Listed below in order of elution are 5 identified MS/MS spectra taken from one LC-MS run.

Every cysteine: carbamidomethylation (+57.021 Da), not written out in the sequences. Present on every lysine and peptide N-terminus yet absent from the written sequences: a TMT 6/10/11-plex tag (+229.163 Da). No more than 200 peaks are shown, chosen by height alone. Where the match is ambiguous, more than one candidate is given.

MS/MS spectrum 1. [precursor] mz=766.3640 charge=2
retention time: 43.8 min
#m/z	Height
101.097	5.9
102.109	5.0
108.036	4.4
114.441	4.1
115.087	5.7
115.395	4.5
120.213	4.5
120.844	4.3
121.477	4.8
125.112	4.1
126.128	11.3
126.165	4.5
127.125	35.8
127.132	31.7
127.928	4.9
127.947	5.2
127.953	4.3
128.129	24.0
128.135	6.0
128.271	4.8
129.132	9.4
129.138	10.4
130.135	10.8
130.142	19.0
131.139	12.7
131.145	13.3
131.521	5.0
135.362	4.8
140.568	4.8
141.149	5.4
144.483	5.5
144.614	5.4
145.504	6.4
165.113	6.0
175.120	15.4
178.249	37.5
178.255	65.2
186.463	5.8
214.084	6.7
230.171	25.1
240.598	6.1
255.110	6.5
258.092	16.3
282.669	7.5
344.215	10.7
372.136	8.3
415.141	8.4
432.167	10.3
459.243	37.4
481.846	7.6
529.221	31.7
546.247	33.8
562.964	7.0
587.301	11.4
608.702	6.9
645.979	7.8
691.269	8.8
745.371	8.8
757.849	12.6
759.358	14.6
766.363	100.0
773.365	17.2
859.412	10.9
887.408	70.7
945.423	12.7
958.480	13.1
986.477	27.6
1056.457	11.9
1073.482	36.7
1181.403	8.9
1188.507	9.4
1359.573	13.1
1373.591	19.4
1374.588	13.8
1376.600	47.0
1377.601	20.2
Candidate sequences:
1) NDQGENVPCNR, firm, 99%
Bond coverage: 7 of 10 | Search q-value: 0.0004 | Protein: Type I phosphodiesterase/nucleotide pyrophosphatase (Dhaf_0617, B8FV37)
Identified fragments:
tag reporter	126.128
tag reporter	127.125
tag reporter	127.132
tag reporter	128.129
tag reporter	128.135
tag reporter	129.132
tag reporter	129.138
tag reporter	130.135
tag reporter	130.142
tag reporter	131.139
tag reporter	131.145
y1	175.120
intact tag	230.171
int PC	258.092
b1	344.215
int PCN	372.136
y3-NH3	432.167
b2	459.243
y4-NH3	529.221
y4	546.247
b3	587.301
a5	745.371
prec-NH3++	757.849
y6	759.358
prec++	766.363
b5	773.365
a6	859.412
b6	887.408
y8	945.423
a7	958.480
b7	986.477
y9-NH3	1056.457
y9	1073.482
y10	1188.507

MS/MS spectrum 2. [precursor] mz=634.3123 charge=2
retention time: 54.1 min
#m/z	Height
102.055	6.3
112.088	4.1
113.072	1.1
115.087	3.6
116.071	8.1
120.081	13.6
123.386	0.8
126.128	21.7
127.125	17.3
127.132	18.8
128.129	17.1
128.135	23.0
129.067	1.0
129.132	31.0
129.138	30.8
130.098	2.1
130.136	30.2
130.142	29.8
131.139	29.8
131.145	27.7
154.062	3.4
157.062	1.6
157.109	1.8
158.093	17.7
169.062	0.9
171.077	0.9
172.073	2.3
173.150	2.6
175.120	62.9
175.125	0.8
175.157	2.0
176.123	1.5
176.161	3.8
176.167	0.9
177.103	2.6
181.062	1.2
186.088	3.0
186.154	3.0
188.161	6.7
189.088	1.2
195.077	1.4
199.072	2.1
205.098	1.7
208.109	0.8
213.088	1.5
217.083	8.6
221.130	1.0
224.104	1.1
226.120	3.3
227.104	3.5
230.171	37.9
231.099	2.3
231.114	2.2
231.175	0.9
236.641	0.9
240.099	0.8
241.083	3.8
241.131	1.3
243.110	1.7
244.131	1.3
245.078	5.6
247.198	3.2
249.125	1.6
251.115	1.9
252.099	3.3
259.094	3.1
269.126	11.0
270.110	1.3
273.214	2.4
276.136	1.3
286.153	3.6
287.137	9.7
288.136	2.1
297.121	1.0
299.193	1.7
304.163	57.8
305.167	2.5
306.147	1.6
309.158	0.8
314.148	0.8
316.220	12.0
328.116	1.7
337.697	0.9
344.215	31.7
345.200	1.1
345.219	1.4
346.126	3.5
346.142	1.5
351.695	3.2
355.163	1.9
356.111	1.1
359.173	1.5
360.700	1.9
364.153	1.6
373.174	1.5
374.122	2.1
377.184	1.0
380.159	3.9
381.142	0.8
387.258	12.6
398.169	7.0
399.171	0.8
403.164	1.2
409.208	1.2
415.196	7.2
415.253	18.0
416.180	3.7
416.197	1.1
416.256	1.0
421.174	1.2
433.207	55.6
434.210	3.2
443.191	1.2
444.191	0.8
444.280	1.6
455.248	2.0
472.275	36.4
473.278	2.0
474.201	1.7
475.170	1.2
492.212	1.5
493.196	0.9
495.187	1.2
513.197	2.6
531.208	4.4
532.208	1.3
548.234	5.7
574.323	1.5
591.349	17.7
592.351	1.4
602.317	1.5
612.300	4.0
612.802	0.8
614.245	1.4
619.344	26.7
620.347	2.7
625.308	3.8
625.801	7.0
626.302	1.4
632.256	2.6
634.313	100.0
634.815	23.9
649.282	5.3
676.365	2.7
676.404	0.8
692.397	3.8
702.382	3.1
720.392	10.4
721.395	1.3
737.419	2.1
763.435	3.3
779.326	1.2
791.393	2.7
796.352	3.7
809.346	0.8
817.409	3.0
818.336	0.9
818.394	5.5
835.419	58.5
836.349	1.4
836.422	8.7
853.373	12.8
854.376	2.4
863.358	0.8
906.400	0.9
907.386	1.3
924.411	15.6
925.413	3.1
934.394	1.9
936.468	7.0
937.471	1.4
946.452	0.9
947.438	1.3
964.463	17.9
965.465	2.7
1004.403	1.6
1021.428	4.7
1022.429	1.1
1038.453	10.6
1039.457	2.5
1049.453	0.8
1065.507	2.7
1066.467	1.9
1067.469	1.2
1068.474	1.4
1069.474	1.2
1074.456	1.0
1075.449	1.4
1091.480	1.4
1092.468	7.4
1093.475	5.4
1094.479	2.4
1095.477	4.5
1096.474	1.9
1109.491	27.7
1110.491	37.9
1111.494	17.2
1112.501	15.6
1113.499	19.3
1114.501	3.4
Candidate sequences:
1) NAGFTDEER, firm, 99%
Bond coverage: 8 of 8 | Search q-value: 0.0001 | Protein: Exodeoxyribonuclease III Xth (Dhaf_4586, B8FWT9)
Identified fragments:
E immonium	102.055
R-NH3 immonium	112.088
F immonium	120.081
tag reporter	126.128
tag reporter	127.125
tag reporter	127.132
tag reporter	128.129
tag reporter	128.135
int AG	129.067
tag reporter	129.132
tag reporter	129.138
tag reporter	130.136
tag reporter	130.142
tag reporter	131.139
tag reporter	131.145
y1-H2O	157.109
y1-NH3	158.093
y1	175.120
y1 iso1	176.123
int GF-CO	177.103
int TD-CO	189.088
int TD-H2O	199.072
int GF	205.098
int TD	217.083
int FT-CO	221.130
intact tag	230.171
int EE-CO	231.099
int FT-H2O	231.114
intact tag iso1	231.175
int EE-H2O	241.083
int DE	245.078
int FT	249.125
int EE	259.094
int AGF	276.136
y2-H2O	286.153
y2-NH3	287.137
int GFT-H2O	288.136
y2	304.163
y2 iso1	305.167
int GFT	306.147
a1	316.220
int TDE-H2O	328.116
b1	344.215
b1 iso1	345.219
int TDE	346.126
int FTD-H2O	346.142
int DEE-H2O	356.111
int FTD	364.153
int DEE	374.122
int AGFT	377.184
a2	387.258
y3-H2O	415.196
b2	415.253
y3-NH3	416.180
y3-H2O iso1	416.197
b2 iso1	416.256
int GFTD	421.174
y3	433.207
y3 iso1	434.210
a3	444.280
b3-NH3	455.248
b3	472.275
b3 iso1	473.278
int TDEE	475.170
int FTDE	493.196
y4-NH3	531.208
y4-NH3 iso1	532.208
y4	548.234
a4	591.349
a4 iso1	592.351
b4-NH3	602.317
b4	619.344
b4 iso1	620.347
prec-H2O++	625.308
prec-NH3++	625.801
prec-NH3++ iso1	626.302
y5-NH3	632.256
prec++	634.313
prec++ iso1	634.815
y5	649.282
a5	692.397
b5-H2O	702.382
b5	720.392
b5 iso1	721.395
y6-NH3	779.326
y6	796.352
b6-H2O	817.409
b6-NH3	818.394
b6	835.419
y7-NH3	836.349
b6 iso1	836.422
y7	853.373
y7 iso1	854.376
y8-H2O	906.400
y8-NH3	907.386
y8	924.411
y8 iso1	925.413
a7	936.468
a7 iso1	937.471
b7-H2O	946.452
b7-NH3	947.438
b7	964.463
b7 iso1	965.465

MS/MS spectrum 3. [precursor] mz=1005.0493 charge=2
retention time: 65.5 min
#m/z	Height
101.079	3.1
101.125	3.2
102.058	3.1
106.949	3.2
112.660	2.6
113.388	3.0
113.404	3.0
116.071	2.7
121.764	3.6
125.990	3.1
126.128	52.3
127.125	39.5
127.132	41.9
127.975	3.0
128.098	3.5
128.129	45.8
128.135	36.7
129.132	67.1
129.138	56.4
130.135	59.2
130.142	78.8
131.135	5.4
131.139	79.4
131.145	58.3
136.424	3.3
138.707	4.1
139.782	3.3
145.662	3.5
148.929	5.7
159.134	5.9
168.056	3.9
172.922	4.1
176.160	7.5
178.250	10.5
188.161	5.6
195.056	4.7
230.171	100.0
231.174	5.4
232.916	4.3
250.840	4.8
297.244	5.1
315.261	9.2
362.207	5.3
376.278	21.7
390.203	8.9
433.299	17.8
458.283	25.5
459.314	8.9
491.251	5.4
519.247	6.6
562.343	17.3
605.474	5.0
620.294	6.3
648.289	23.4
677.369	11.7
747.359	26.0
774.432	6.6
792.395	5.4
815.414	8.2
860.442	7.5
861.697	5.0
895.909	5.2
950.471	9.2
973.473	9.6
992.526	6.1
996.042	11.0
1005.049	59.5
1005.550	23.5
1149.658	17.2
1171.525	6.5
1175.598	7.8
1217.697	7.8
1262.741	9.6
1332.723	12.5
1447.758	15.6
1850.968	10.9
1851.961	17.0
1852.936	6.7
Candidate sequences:
1) CEEVIKDDEGK, firm, 99%
Bond coverage: 10 of 10 | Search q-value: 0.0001 | Protein: Glutamine--tRNA ligase (glnS, B8G0E0)
Identified fragments:
tag reporter	126.128
tag reporter	127.125
tag reporter	127.132
tag reporter	128.129
tag reporter	128.135
tag reporter	129.132
tag reporter	129.138
tag reporter	130.135
tag reporter	130.142
tag reporter	131.135
tag reporter	131.139
tag reporter	131.145
intact tag	230.171
intact tag iso1	231.174
a1	362.207
y1	376.278
b1	390.203
y2	433.299
a2	491.251
b2	519.247
y3	562.343
a3	620.294
b3	648.289
y4	677.369
b4	747.359
y5	792.395
b5	860.442
prec-H2O++	996.042
prec++	1005.049
prec++ iso1	1005.550
y6	1149.658
b6	1217.697
y7	1262.741
b7	1332.723
b8	1447.758

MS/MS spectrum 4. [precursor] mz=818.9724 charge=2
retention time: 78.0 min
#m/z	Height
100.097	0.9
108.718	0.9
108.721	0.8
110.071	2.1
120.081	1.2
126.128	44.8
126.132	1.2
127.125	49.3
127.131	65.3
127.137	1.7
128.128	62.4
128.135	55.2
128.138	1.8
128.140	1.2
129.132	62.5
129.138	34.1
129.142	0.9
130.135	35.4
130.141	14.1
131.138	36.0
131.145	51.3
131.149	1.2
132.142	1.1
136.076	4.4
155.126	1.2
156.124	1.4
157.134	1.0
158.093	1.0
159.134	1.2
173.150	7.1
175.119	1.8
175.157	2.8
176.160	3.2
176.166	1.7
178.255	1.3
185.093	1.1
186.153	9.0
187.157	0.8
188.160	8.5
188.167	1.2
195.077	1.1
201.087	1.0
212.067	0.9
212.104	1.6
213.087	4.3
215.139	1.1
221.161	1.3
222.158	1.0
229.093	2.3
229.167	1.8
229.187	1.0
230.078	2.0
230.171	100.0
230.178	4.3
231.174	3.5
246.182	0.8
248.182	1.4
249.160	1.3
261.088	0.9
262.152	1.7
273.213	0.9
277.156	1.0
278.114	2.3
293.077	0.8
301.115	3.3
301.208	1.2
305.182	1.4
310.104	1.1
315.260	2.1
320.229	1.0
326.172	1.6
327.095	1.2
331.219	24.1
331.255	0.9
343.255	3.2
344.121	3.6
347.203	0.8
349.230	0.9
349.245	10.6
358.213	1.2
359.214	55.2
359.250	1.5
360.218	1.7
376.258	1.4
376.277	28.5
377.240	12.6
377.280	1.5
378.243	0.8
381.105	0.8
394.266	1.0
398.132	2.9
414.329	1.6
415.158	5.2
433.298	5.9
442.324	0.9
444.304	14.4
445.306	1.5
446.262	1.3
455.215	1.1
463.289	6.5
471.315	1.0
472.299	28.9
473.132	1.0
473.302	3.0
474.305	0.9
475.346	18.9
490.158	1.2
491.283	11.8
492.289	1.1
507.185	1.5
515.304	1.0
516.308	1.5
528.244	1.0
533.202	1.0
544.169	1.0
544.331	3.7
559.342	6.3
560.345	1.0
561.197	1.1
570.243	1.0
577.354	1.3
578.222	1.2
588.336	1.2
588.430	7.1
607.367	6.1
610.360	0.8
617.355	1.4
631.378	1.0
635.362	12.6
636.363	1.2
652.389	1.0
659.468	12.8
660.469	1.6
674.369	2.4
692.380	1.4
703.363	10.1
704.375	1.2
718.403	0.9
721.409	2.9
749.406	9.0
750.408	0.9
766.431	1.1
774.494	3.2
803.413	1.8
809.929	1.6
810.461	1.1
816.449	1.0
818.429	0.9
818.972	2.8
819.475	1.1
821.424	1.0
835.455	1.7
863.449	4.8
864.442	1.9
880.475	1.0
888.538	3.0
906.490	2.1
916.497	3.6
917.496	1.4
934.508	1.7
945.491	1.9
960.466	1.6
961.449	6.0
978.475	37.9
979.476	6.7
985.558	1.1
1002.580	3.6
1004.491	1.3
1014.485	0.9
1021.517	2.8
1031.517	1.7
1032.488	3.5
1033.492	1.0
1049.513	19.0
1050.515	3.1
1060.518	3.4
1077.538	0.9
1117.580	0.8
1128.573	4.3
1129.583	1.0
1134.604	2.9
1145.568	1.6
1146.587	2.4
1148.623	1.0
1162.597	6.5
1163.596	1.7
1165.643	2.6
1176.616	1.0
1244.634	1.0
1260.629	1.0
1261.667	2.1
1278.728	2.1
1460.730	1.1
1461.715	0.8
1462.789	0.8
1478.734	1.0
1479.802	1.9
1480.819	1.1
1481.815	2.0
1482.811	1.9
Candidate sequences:
1) EIYNNDAIVK, firm, 99%
Bond coverage: 9 of 9 | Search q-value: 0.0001 | Protein: FAD dependent oxidoreductase (Dhaf_3145, B8G1B5)
Identified fragments:
tag reporter	126.128
tag reporter	126.132
tag reporter	127.125
tag reporter	127.131
tag reporter	127.137
tag reporter	128.128
tag reporter	128.135
tag reporter	128.138
tag reporter	128.140
tag reporter	129.132
tag reporter	129.138
tag reporter	129.142
tag reporter	130.135
tag reporter	130.141
tag reporter	131.138
tag reporter	131.145
tag reporter	131.149
tag reporter iso1	132.142
Y immonium	136.076
int NN	229.093
int ND	230.078
intact tag	230.171
intact tag iso1	231.174
int IY-CO	249.160
int IY	277.156
int YN	278.114
int NDA	301.115
a1	331.219
int NND	344.121
b1	359.214
y1-NH3	359.250
b1 iso1	360.218
y1	376.277
y1 iso1	377.280
int NNDA	415.158
a2	444.304
a2 iso1	445.306
b2	472.299
b2 iso1	473.302
b2 iso2	474.305
y2	475.346
int YNND	507.185
y3	588.430
a3	607.367
b3-H2O	617.355
b3	635.362
b3 iso1	636.363
y4	659.468
y4 iso1	660.469
a4	721.409
b4	749.406
b4 iso1	750.408
y5	774.494
prec-NH3++	810.461
prec++	818.972
prec++ iso1	819.475
a5	835.455
b5	863.449
y6	888.538
b6-H2O	960.466
b6-NH3	961.449
b6	978.475
b6 iso1	979.476
y7-NH3	985.558
y7	1002.580
a7	1021.517
b7-NH3	1032.488
b7-NH3 iso1	1033.492
b7	1049.513
b7 iso1	1050.515
a8	1134.604
b8-NH3	1145.568
y8-NH3	1148.623
b8	1162.597
b8 iso1	1163.596
y8	1165.643
b9-NH3	1244.634
b9	1261.667
y9	1278.728

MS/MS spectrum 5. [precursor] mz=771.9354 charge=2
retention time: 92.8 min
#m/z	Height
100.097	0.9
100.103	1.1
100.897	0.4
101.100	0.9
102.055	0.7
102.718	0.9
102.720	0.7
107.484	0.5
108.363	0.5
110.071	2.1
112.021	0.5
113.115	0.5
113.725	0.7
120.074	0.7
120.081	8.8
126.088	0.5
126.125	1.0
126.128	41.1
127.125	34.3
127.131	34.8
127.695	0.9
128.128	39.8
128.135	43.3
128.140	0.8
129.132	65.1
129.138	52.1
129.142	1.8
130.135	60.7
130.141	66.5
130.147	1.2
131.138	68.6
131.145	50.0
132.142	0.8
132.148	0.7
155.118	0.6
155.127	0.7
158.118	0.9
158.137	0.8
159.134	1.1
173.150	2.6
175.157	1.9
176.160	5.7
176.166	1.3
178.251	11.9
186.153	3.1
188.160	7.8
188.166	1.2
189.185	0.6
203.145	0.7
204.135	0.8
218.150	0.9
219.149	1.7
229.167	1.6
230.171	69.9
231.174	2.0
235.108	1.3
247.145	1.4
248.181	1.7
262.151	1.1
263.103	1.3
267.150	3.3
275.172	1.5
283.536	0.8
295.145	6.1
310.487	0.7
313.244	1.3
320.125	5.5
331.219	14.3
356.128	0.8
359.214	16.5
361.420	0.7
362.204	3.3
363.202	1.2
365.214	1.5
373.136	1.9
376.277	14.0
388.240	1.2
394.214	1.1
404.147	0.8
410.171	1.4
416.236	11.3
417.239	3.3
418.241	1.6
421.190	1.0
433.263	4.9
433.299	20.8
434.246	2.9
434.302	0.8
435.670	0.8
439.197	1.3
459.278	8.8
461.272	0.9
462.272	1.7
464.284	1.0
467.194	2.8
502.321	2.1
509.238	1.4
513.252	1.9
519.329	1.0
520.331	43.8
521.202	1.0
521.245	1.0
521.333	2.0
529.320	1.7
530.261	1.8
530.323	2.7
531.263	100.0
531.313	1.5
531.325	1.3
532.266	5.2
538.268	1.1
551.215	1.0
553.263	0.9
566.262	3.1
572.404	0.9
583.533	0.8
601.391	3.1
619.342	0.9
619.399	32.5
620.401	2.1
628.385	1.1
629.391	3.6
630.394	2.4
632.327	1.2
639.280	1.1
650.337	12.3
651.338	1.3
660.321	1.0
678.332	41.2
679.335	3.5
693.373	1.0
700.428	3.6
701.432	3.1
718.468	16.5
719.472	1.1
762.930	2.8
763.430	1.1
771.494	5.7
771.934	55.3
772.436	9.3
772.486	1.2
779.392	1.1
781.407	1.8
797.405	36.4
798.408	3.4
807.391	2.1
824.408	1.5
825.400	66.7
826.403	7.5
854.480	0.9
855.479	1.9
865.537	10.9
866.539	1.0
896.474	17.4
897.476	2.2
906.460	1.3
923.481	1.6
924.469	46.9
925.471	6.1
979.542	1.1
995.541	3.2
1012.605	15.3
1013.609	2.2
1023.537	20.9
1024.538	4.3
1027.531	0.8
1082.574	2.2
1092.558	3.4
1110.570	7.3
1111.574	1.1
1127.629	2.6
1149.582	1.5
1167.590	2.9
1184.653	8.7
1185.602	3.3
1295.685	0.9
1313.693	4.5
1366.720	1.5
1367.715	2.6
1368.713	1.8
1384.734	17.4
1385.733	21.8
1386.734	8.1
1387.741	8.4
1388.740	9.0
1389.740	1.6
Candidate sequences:
1) EGDFFVVSGK, firm, 99%
Bond coverage: 9 of 9 | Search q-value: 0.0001 | Protein: GTPase Obg (obg, B8FUR9)
Identified fragments:
E immonium	102.055
F immonium	120.081
tag reporter	126.125
tag reporter	126.128
tag reporter	127.125
tag reporter	127.131
tag reporter	128.128
tag reporter	128.135
tag reporter	128.140
tag reporter	129.132
tag reporter	129.138
tag reporter	129.142
tag reporter	130.135
tag reporter	130.141
tag reporter	130.147
tag reporter	131.138
tag reporter	131.145
tag reporter iso1	132.142
tag reporter iso1	132.148
int FV-CO	219.149
intact tag	230.171
intact tag iso1	231.174
int DF-CO	235.108
int FV	247.145
int DF	263.103
int FF-CO	267.150
int FF	295.145
int GDF	320.125
a1	331.219
b1	359.214
y1	376.277
a2	388.240
int FFV	394.214
int DFF	410.171
b2	416.236
b2 iso1	417.239
b2 iso2	418.241
y2	433.299
y2 iso1	434.302
int GDFF	467.194
y3-H2O	502.321
int DFFV	509.238
b3-H2O	513.252
y3	520.331
y3 iso1	521.333
b3	531.263
b3 iso1	532.266
y4-H2O	601.391
y4	619.399
y4 iso1	620.401
a4	650.337
a4 iso1	651.338
b4-H2O	660.321
b4	678.332
b4 iso1	679.335
y5	718.468
y5 iso1	719.472
prec-H2O++	762.930
prec-H2O++ iso1	763.430
prec++	771.934
prec++ iso1	772.436
a5	797.405
a5 iso1	798.408
b5-H2O	807.391
b5	825.400
b5 iso1	826.403
y6	865.537
y6 iso1	866.539
a6	896.474
a6 iso1	897.476
b6-H2O	906.460
b6	924.469
b6 iso1	925.471
a7	995.541
y7	1012.605
y7 iso1	1013.609
b7	1023.537
b7 iso1	1024.538
a8	1082.574
b8-H2O	1092.558
b8	1110.570
b8 iso1	1111.574
y8	1127.629
b9-H2O	1149.582
b9	1167.590
y9	1184.653

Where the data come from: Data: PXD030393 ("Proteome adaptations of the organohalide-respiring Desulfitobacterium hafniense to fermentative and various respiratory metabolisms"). Sample from Desulfitobacterium hafniense DCB-2. Digestion protease: trypsin. The mass spectrometer used was Orbitrap Fusion Lumos, with HCD as the fragmentation method.